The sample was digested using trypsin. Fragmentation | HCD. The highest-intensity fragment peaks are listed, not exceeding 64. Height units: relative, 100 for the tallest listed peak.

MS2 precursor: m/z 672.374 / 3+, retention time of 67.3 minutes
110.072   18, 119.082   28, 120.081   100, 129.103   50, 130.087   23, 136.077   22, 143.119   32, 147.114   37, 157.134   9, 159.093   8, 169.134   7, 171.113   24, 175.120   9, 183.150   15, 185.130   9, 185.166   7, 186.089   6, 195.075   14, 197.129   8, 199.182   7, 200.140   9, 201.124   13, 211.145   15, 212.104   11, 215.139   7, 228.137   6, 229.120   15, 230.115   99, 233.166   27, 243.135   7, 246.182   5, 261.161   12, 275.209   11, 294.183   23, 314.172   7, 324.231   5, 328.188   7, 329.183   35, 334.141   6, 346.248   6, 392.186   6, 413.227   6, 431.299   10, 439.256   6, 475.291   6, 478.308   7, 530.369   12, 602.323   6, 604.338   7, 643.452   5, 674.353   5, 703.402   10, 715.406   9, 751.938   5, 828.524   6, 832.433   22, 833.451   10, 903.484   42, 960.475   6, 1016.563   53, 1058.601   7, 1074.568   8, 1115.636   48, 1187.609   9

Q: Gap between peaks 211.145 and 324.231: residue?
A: Delta = 113.086; match: leucine or isoleucine (L/I) (residue mass 113.084).

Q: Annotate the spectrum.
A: 147.114 y(1) +K | 275.209 y(2) +K | 431.299 y(4) +GV | 530.369 y(5) +V | 643.452 y(6) +I | 211.145 b(2) +IP | 324.231 b(3) +L | 715.406 b(6) +IDY | 129.103 y(1)-18 | 130.087 y(1)-17 | 183.150 a(2) | 136.077 immonium Y

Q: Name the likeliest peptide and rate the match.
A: IPLIDYLEDDANIVGVKK (confidence 99%)

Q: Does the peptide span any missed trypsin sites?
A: 1 missed: after K17.

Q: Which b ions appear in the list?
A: b2, b3 and b6.

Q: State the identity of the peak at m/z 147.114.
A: The peak at m/z 147.114 is y(1): the last residue (K), charge 1+.

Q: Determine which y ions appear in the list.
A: y1, y2, y4, y5 and y6.